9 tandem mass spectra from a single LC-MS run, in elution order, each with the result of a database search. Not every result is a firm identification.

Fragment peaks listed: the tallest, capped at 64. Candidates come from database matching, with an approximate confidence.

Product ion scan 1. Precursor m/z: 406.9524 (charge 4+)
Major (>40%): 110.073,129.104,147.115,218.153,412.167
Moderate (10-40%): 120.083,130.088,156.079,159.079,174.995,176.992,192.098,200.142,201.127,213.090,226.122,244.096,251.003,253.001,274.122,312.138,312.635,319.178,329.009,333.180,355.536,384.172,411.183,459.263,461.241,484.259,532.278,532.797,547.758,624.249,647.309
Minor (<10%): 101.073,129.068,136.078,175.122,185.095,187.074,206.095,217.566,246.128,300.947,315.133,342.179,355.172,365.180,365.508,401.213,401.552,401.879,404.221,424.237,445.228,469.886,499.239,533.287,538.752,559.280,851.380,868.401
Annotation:
y(1) +K 147.12
y(2) +A 218.15
y(3) +D 333.18
y(4) +A 404.22
y(5) +G 461.24
y(6) +A 532.28
y(7) +D 647.31
y(9)^2 +NK 445.23
b(5)^2 312.14
b(9)^3 365.18
b(13)^3 469.89
y(1)-H2O 129.10
y(1)-NH3 130.09
y(2)-H2O 200.14
y(2)-NH3 201.13
b(2)-H2O 274.12
b(3)-H2O 411.18
b(3)-NH3 412.17
b(3)-H2O^2 206.10
b(9)-NH3^2 538.75
a(1) 101.07
int. AG 129.07
int. DA-CO 159.08
int. DA 187.07
int. DAG 244.10
int. DAGA 315.13
imm H 110.07
imm Y 136.08
Peptide candidates: {"QYHPD[Dehydrated]INKDAGADAK": 0.35, "QYHPDINKD[Dehydrated]AGADAK": 0.05, "none of these": 0.60}

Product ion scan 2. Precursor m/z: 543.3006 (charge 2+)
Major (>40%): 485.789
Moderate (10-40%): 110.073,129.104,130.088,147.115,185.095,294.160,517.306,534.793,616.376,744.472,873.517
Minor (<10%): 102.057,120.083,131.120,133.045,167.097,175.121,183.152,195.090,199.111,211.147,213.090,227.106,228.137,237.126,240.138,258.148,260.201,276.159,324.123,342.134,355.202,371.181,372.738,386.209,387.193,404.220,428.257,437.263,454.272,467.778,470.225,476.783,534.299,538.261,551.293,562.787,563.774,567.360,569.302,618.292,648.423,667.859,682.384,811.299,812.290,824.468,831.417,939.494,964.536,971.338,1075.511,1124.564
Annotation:
y(1) +K 147.12
y(2) +E 276.16
y(3) +Q 404.22
y(4) +I 517.31
y(5) +V 616.38
y(6) +K 744.47
y(6)^2 372.74
y(7) +E 873.52
y(7)^2 437.26
y(8)^2 +P 485.79
b(2) +DP 213.09
b(3) +E 342.13
b(5) +KV 569.30
b(6) +I 682.38
b(8) +QE 939.49
y(1)-H2O 129.10
y(1)-NH3 130.09
y(2)-H2O 258.15
y(3)-H2O 386.21
y(3)-NH3 387.19
y(7)-H2O^2 428.26
y(8)-H2O^2 476.78
b(3)-H2O 324.12
b(4)-NH3^2 227.11
b(5)-H2O 551.29
a(2) 185.10
precursor-H2O^2 534.30
precursor-NH3^2 534.79
int. PEK 355.20
int. PEKV 454.27
int. PEKVI 567.36
imm E 102.06
Peptide candidates: {"DPEKVIQEK": 0.99}

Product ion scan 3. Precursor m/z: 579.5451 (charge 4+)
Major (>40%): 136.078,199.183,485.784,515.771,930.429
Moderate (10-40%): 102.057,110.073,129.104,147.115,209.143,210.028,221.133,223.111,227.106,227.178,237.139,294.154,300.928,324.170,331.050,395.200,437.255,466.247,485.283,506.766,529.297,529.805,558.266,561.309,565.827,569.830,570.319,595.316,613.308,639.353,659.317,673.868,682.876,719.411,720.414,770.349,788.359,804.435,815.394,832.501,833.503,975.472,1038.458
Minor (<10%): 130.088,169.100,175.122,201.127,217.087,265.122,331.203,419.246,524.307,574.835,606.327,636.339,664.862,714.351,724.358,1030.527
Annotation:
y(1) +K 147.12
y(2) +M[Oxidation] 294.15
y(3) +T 395.20
y(4) +Y 558.27
y(5) +T 659.32
y(6) +E 788.36
y(8) +SY 1038.46
b(2) +HV 237.14
b(4) +TV 437.26
b(10)^2 524.31
b(11)^2 +T 574.84
b(12)^2 +E 639.35
b(13)^2 +S 682.88
y(1)-H2O 129.10
y(1)-NH3 130.09
y(3)-CH4SO 331.20
y(5)-CH4SO 595.32
y(6)-CH4SO 724.36
y(6)-H2O 770.35
b(4)-H2O 419.25
b(11)-H2O^2 565.83
b(13)-H2O^2 673.87
a(2) 209.14
imm E 102.06
imm H 110.07
imm Y 136.08
Peptide candidates: {"HVTVKPAVSQTESYETYTM[Oxidation]K": 0.99}

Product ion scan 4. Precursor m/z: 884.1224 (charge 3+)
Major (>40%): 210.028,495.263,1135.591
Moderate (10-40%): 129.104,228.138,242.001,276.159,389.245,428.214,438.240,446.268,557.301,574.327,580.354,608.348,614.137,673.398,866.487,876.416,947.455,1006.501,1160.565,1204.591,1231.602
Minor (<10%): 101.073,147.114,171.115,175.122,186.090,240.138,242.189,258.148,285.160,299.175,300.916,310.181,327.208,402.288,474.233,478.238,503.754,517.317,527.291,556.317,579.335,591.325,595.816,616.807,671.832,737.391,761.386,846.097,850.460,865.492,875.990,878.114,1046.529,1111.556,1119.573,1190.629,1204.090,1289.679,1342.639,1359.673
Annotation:
y(1) +R 175.12
y(3) +VK 402.29
y(4) +D 517.32
y(6) +ED 761.39
y(7) +D 876.42
y(8) +A 947.46
y(8)^2 474.23
y(9) +V 1046.53
y(10) +N 1160.57
y(11) +A 1231.60
y(12) +Q 1359.67
y(22)^2 1204.09
b(2) +IK 242.19
b(5) +ADY 591.33
b(9) 1006.50
b(9)^2 503.75
b(10) +I 1119.57
b(11) +A 1190.63
b(11)^2 595.82
b(12) +V 1289.68
y(12)-NH3 1342.64
y(12)-NH3^2 671.83
imm Q 101.07
y(22)^2 isotope 1204.59
Peptide candidates: {"IKADYNTEAIAVQANVADEDDVKR via the M+2 peak": 0.98}

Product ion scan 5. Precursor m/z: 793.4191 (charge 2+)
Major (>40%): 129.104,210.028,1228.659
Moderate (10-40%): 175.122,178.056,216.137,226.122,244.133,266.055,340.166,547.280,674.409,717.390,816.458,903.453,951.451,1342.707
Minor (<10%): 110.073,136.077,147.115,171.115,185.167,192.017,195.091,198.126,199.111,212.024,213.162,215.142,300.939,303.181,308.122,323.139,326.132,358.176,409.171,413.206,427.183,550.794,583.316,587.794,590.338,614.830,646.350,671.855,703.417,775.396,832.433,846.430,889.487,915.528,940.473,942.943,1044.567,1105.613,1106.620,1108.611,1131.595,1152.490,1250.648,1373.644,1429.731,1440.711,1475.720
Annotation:
y(1) +K 147.12
y(5) 547.28
y(6) +V 646.35
y(7) +A 717.39
y(8) +V 816.46
y(9) +V 915.53
y(10) +E 1044.57
y(11) +S 1131.60
y(12) +P 1228.66
y(12)^2 614.83
y(13) +N 1342.71
y(13)^2 671.86
y(14) +S 1429.73
b(2) +[Carbamidomethyl]-VS 244.13
b(3) +N 358.18
b(9) 940.47
b(2)-H2O 226.12
b(3)-H2O 340.17
a(1) 129.10
a(2) 216.14
int. VA 171.12
int. PSEV 413.21
int. PSEVVA 583.32
Peptide candidates: {"[Carbamidomethyl]-VSNPSEVVAVGDEVK": 0.75, "none of these": 0.25}

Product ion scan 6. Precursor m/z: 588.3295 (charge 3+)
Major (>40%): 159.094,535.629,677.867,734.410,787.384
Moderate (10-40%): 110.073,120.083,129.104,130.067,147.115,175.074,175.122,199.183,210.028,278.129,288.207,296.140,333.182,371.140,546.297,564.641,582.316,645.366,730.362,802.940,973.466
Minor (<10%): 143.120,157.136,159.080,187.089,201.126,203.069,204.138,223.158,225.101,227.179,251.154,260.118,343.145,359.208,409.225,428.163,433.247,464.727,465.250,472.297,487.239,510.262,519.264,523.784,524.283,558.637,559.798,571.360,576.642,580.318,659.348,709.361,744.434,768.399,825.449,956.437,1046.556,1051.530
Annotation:
y(1) +K 147.12
y(2) +G 204.14
y(5) +GTA 433.25
y(6) +F 580.32
y(7) +E 709.36
y(10) +DQV 1051.53
y(14)^2 768.40
b(2) +IL 227.18
y(1)-H2O 129.10
a(2) 199.18
precursor-NH3^3 582.32
imm F 120.08
Peptide candidates: {"ILDQKLDQVEFGTAGK via the M+1 peak": 0.85, "none of these": 0.15}

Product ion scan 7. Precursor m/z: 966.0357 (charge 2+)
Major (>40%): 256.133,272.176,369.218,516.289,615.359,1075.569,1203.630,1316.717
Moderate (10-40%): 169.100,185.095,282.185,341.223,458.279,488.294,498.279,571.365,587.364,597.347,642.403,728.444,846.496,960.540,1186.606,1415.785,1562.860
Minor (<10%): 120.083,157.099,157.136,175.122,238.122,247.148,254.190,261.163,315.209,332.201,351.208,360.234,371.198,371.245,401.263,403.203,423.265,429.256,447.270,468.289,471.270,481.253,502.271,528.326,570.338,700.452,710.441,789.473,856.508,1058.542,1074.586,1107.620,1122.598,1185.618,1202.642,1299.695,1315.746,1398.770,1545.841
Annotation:
y(1) +R 175.12
y(2) +P 272.18
y(3) +V 371.25
y(4) +S 458.28
y(5) +I 571.37
y(6) +A 642.40
y(7) +F 789.47
y(8) +G 846.50
y(9) +N 960.54
y(10) +N[Deamidated] 1075.57
y(11) +Q 1203.63
y(12) +I 1316.72
y(13) +V 1415.79
y(14) +F 1562.86
b(2) +SP 185.10
b(3) +A 256.13
b(4) +I 369.22
b(5) +F 516.29
b(6) +V 615.36
b(7) +I 728.44
b(8) +Q 856.51
y(10)-NH3 1058.54
y(11)-H2O 1185.62
y(11)-NH3 1186.61
y(12)-NH3 1299.70
y(13)-NH3 1398.77
y(14)-NH3 1545.84
b(3)-H2O 238.12
b(4)-H2O 351.21
b(5)-H2O 498.28
b(6)-H2O 597.35
b(7)-H2O 710.44
a(2) 157.10
a(4) 341.22
a(5) 488.29
a(6) 587.36
a(7) 700.45
int. PA 169.10
int. FV 247.15
int. IF 261.16
int. PAI 282.19
int. AIF 332.20
int. IFV 360.23
int. PAIF 429.26
int. PAIFV 528.33
imm F 120.08
Peptide candidates: {"SPAIFVIQN[Deamidated]NGFAISVPR": 0.95, "SPAIFVIQNN[Deamidated]GFAISVPR": 0.05}

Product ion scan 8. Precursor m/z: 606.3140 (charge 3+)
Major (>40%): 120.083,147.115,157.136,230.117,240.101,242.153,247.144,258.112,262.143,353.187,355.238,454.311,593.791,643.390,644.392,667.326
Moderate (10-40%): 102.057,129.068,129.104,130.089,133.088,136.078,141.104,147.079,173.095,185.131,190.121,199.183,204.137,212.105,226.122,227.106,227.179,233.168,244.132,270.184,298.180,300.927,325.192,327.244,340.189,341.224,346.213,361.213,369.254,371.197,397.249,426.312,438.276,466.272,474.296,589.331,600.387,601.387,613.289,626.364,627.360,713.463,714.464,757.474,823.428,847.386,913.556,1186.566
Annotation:
y(1) +K 147.12
y(2) +D 262.14
y(3) +V 361.21
y(4) +L 474.30
y(5) +D[Cation:Al] 613.29
y(7) +SF 847.39
y(10) +PEI 1186.57
y(10)^2 593.79
y(11)^2 +F 667.33
b(2) +EQ 258.11
b(3) +L 371.20
y(1)-H2O 129.10
y(1)-NH3 130.09
y(2)-H2O 244.13
b(2)-H2O 240.10
b(3)-H2O 353.19
b(4)-H2O 466.27
a(1) 102.06
a(2) 230.12
int. LI-CO 199.18
int. PE 227.11
int. LI 227.18
int. QL 242.15
int. PEI 340.19
int. QLI 355.24
imm F 120.08
Peptide candidates: {"EQLIFPEISFDLVDK + an aluminium ion in place of three protons (+23.958 Da) (site open)": 0.90}

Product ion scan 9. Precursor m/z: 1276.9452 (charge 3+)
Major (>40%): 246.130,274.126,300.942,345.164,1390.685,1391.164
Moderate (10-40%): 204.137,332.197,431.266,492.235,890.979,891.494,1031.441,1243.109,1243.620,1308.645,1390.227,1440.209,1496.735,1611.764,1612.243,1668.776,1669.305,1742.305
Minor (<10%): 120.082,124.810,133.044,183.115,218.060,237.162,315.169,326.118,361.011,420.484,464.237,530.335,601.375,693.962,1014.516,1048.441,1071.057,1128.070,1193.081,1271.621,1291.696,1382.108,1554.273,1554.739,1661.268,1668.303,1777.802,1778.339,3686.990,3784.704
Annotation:
y(2) +GK 204.14
y(3) +Q 332.20
y(4) +V 431.27
y(5) +V 530.34
y(6) +A 601.38
y(12) 1291.70
y(15)^2 +FWR 890.98
y(19)^2 1128.07
y(21)^2 +TE 1243.11
y(22)^2 +M 1308.65
y(25)^2 +NVY 1496.74
y(26)^2 +D 1554.27
y(27)^2 +N[Deamidated] 1611.76
y(28)^2 +N 1668.78
y(29)^2 +F 1742.31
y(30)^2 +A 1777.80
b(2) +C[Carbamidomethyl]L 274.13
b(3) +A 345.16
b(4) +F 492.24
y(3)-NH3 315.17
b(9)-H2O 1031.44
a(1) 133.04
a(2) 246.13
a(4) 464.24
imm F 120.08
y(21)^2 isotope 1243.62
Peptide candidates: {"C[Carbamidomethyl]LAFNN[Deamidated]DNVYMTEDIMDFWRPLYSETAVVQGK via the M+1 peak": 0.60, "C[Carbamidomethyl]LAFNNDN[Deamidated]VYMTEDIMDFWRPLYSETAVVQGK via the M+1 peak": 0.20, "C[Carbamidomethyl]LAFNNDNVYMTEDIMDFWRPLYSETAVVQGK via the M+2 peak": 0.05, "none of these": 0.15}

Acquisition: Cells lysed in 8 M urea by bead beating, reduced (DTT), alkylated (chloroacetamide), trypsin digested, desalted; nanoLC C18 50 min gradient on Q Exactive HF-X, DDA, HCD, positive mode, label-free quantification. Sample details: material: bacterial cells; medium: meat simulation medium; time: exponential growth phase. The protease here was trypsin. Measured on Q Exactive HF-X (HCD).